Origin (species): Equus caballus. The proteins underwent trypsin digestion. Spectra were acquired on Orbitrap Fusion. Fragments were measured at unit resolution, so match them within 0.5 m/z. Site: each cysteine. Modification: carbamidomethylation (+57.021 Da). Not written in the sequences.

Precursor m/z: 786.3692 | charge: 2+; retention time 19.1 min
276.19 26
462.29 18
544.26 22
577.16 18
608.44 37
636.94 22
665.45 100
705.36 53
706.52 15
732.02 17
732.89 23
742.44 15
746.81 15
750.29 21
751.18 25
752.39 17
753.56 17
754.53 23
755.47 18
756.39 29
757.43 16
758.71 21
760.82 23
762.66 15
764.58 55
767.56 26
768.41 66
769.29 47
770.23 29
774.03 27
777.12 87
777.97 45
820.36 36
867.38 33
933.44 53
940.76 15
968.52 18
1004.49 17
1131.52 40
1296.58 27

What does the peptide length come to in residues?
Peptide length = 17 residues.

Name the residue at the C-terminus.
Arginine, written R.

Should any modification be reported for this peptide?
No.

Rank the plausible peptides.
LEGGPGGALDGADADTR
Confidence in the match: high
Also possible: none found

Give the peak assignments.
ion	m/z
y2	276.19
y4	462.29
y5	577.16
y13^2+	608.44
y14^2+	636.94
y15^2+	665.45
y7	705.36
y7 M+1	706.52
p-H2O^2+	777.12
y8	820.36
b10	867.38
y9	933.44
y10	1004.49
b15	1296.58